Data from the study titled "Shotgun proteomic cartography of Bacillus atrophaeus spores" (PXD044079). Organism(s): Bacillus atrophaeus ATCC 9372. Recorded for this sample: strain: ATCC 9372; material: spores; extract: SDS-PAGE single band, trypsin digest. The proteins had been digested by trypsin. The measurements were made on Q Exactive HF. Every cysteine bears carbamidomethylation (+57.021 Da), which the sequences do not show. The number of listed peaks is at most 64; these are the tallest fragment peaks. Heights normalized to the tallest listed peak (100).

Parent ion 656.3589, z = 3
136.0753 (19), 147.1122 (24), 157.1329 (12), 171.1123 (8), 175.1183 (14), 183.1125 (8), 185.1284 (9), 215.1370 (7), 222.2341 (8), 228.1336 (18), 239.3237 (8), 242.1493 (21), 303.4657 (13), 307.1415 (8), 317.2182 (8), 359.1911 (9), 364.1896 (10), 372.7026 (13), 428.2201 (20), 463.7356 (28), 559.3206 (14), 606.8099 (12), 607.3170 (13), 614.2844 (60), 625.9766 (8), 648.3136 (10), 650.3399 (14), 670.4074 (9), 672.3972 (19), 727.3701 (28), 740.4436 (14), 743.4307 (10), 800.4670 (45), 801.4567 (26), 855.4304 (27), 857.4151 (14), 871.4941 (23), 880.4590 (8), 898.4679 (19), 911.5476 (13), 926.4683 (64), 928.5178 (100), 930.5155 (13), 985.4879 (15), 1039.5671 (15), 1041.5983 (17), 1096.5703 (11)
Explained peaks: 147.11 y1 | 157.13 internal AI-CO | 171.11 internal IG | 185.13 internal AI | 228.13 internal LN | 242.15 internal IQ | 317.22 y3 | 364.19 b7(2+) | 428.22 b8(2+) | 463.74 b9(2+) | 559.32 y5 | 614.28 b6 | 672.40 y6 | 727.37 b7 | 743.43 y7 | 800.47 y8 | 855.43 b8 | 871.49 y9 | 898.47 a9 | 926.47 b9 | 928.52 y10 | 1039.57 b10 | 1041.60 y11 | 1096.57 b11
Peptide: ERGAAEIQAIGAGALNQAVK, probability 99%
PTMs: none | Molecular formula: C83H143N27O28 | Calculated monoisotopic mass: 1966.0596 Da | Mass error: -2.4 ppm | Share of listed intensity explained: 69% | Backbone bonds with an ion: 12 of 19 | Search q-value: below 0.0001 | Protein: Stage V sporulation protein S (BATR1942_06290, A0ABM5LWG5)